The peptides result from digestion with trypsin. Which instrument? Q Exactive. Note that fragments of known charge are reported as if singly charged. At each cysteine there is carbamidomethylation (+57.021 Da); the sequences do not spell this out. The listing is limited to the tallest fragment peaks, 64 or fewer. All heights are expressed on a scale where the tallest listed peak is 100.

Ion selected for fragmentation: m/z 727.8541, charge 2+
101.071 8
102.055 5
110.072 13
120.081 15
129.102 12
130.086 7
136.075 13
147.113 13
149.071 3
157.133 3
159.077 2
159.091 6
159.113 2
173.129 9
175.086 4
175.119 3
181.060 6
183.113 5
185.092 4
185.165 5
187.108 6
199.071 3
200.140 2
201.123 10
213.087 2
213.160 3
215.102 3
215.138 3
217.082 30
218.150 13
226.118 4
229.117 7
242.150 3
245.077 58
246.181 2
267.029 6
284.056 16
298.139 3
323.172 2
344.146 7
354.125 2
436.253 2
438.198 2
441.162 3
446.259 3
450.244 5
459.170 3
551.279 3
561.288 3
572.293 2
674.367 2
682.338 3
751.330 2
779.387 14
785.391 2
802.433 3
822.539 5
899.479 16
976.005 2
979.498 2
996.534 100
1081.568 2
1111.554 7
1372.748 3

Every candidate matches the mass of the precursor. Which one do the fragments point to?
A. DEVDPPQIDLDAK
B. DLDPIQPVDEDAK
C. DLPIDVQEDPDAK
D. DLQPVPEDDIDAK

Chosen: A (DEVDPPQIDLDAK). How many b and y ions match? 13 for A, 7 for B, 3 for C and 6 for D.

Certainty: 99%
Fragment assignments:
101.07,imm Q
102.06,imm E
129.10,y1-H2O
130.09,y1-NH3
147.11,y1
185.09,int. DP-CO
187.11,int. VD-CO
200.14,y2-H2O
201.12,y2-NH3
213.09,int. DP
215.10,int. VD
217.08,a2
218.15,y2
226.12,int. PQ
229.12,int. EV
242.15,int. QI
245.08,b2
323.17,int. PPQ
344.15,b3
436.25,int. PPQI
438.20,int. DPPQ
441.16,b4-H2O
446.26,y4
450.24,y8^2
459.17,b4
551.28,int. PPQID
561.29,y5
674.37,y6
682.34,int. PQIDLD
802.43,y7
899.48,y8
979.50,y9-NH3
996.53,y9
1111.55,y10